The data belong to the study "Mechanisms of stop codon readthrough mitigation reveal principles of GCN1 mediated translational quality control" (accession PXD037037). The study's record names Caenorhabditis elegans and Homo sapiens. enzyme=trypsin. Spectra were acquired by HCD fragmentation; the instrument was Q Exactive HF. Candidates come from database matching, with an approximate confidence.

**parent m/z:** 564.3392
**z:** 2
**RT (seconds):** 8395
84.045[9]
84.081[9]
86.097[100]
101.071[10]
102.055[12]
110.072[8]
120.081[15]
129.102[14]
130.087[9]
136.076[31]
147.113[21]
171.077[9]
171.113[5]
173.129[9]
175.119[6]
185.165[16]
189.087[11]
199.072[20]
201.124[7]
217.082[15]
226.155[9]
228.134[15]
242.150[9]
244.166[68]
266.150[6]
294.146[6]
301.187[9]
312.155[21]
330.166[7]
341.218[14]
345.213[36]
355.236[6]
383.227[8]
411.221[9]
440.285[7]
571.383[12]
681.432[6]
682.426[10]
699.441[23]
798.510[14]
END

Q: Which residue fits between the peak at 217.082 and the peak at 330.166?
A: Gap of 113.084 observed, consistent with residue mass 113.084 for leucine or isoleucine (L/I).

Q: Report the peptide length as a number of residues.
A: 10 residues long.

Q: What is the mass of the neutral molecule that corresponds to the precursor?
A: The neutral mass is 1126.664 Da, from (m/z − 1.00728) × 2.

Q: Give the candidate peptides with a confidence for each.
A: ESLVQLLTPK, almost certain, 99%

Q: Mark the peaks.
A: immonium E-18 = 84.045, immonium K-17 = 84.081, immonium L/I = 86.097, immonium Q = 101.071, a1 = 102.055, y1-18 = 129.102, y1-17 = 130.087, y1 = 147.113, int(SL-28) = 173.129, a2 = 189.087, b2-18 = 199.072, int(SL) = 201.124, b2 = 217.082, y2-18 = 226.155, int(VQ) = 228.134, int(QL) = 242.150, y2 = 244.166, b3-18 = 312.155, b3 = 330.166, y6-18^2+ = 341.218, y3 = 345.213, int(QLL) = 355.236, b4-18 = 411.221, y4-18 = 440.285, y5 = 571.383, y6-18 = 681.432, y6 = 699.441, y7 = 798.510

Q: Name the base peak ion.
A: Assignment for m/z 86.097: immonium L/I, i.e. the immonium ion of leucine or isoleucine.

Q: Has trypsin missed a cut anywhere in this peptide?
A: Missed sites: 0.